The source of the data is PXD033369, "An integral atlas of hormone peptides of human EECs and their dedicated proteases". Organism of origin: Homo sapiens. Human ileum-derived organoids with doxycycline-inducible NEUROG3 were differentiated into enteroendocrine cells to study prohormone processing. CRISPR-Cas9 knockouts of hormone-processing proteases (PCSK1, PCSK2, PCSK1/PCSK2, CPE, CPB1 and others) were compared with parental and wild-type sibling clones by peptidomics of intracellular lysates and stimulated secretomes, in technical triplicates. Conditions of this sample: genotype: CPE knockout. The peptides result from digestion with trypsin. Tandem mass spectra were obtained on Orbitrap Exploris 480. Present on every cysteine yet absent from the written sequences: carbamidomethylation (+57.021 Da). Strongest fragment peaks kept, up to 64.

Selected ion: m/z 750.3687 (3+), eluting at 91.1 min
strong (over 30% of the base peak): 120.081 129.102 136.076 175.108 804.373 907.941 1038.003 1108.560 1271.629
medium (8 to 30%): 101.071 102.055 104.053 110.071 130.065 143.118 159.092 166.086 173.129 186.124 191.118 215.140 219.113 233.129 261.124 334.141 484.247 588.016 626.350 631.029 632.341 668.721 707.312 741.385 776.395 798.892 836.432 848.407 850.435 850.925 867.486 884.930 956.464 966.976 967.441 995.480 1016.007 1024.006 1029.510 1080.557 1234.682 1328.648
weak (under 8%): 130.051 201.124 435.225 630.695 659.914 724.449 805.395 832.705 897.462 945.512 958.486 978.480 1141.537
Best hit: AFDMINRFIYGKGWDPYVG (0.99)
Formula: C107H149N25O27S
Explained intensity: 60%
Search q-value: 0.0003
From protein: Probable serine carboxypeptidase CPVL (CPVL, Q9H3G5)
Residues: 458-476
Protein's organism: Homo sapiens
Neutral mass: 2248.084 Da
Order not fixed by the main ion series: A1-F2, M4-I5, N6-R7, K12-W14, V18-G19
Assigned peaks: Imm-Y 136.076; b15^2 907.941; b17^2 1038.003; Imm-F 120.081; y2 175.108; b9 1108.560; b10 1271.629; a2 191.118; b14^2 850.435; y14^2 836.432; b8 995.480; b3 334.141; Imm-W 159.092; b16^2 956.464; b7 848.407; b2 219.113; b11 1328.648; y17^2 1016.007; int. PY-CO 233.129; int. PY 261.124; Imm-M 104.053; int. GK 186.124; y16^2 958.486; y9 978.480; y10 1141.537; y4 435.225